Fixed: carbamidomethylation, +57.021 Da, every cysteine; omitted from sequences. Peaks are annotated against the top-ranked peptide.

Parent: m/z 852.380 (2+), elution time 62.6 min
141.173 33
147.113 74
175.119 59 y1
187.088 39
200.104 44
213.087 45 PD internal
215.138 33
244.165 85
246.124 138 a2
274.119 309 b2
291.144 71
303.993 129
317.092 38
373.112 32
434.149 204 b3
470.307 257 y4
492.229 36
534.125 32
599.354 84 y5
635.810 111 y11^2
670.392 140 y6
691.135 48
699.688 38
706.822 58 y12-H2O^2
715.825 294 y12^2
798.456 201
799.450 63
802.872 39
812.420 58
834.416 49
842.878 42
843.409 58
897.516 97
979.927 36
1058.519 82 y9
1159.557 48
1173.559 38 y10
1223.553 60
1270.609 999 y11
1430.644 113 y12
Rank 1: SWCPDCVQ[+0.9840]AEPVVR - 50%
Observed mass: 1702.745 Da

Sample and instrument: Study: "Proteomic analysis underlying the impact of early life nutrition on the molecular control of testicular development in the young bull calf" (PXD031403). The sample was prepared from Bos taurus. Sample details: material: testes parenchyma. Proteins were proteolysed with trypsin. Spectra from Q Exactive, fragmentation method HCD.